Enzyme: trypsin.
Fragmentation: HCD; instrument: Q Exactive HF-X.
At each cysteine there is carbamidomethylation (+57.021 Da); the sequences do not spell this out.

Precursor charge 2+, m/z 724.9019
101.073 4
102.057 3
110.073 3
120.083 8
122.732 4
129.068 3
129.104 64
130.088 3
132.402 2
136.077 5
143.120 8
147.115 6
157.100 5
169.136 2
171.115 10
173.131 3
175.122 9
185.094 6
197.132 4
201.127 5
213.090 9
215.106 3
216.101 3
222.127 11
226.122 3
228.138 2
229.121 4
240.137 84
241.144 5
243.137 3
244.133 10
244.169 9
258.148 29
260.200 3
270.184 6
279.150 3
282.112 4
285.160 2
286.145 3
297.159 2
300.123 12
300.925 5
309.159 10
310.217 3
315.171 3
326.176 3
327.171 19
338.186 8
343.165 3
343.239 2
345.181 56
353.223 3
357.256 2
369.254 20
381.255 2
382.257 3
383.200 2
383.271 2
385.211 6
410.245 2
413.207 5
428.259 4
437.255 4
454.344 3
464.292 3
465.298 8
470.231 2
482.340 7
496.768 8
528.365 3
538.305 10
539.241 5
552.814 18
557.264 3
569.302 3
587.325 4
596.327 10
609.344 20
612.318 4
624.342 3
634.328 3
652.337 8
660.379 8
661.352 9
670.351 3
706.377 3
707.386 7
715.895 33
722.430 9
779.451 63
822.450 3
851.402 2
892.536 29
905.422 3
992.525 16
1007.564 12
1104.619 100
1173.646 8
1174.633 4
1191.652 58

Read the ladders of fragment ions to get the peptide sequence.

The precursor sits at m/z 724.9019 with charge 2+, so the neutral mass is 1447.789 Da.

y series | from C-terminus | start H2O + H+ (19.018):
y1 175.122: +156.104 = R
y2 338.186: +163.064 = Y
y3 437.255: +99.069 = V
y4 538.305: +101.050 = T
y5 609.344: +71.039 = A
y6 722.430: +113.086 = L/I
y7 779.451: +57.021 = G
y8 892.536: +113.085 = L/I
y9 1007.564: +115.028 = D
y10 1104.619: +97.055 = P
y11 1191.652: +87.033 = S
Between the last y ion and the whole peptide (MH+): 257.14 = a gap (could be E + K, or R + T, in either order)

The b series is read from the N-terminus and starts from a proton (1.007):
b2 258.148: +257.141 = a gap (could be E + K, or R + T, in either order)
b3 345.181: +87.033 = S
b5 557.264: +212.083 = a gap (could be D + P, in either order)
b6 670.351: +113.087 = L/I

So far the sequence reads <gap 257.141>SPDLGLATVYR, with masses in place of the unread parts. Read L as L or I.

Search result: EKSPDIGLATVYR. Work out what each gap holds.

Gap 257.141 -> EK (257.138)
Total: 1447.767 Da calculated, 1447.789 Da from the precursor.

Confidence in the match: confident
Ions assigned: 175.122 -> y1, 338.186 -> y2, 437.255 -> y3, 538.305 -> y4, 609.344 -> y5, 722.430 -> y6, 779.451 -> y7, 892.536 -> y8, 1007.564 -> y9, 1104.619 -> y10, 552.814 -> y10²⁺, 1191.652 -> y11, 596.327 -> y11²⁺, 660.379 -> y12²⁺, 258.148 -> b2, 345.181 -> b3, 557.264 -> b5, 670.351 -> b6, 1173.646 -> y11-H2O, 1174.633 -> y11-NH3, 587.325 -> y11-H2O²⁺, 240.137 -> b2-H2O, 327.171 -> b3-H2O, 652.337 -> b6-H2O, 822.450 -> b8-H2O, 102.057 -> a1, 715.895 -> prec-H2O²⁺, 143.120 -> internal IG-CO, 157.100 -> internal SP-CO, 171.115 -> internal IG, 173.131 -> internal TV-CO, 185.094 -> internal SP, 201.127 -> internal TV, 213.090 -> internal PD, 229.121 -> internal DI, 282.112 -> internal SPD-H2O, 286.145 -> internal DIG, 300.123 -> internal SPD, 326.176 -> internal PDI, 383.200 -> internal PDIG, 413.207 -> internal SPDI, 136.077 -> imm Y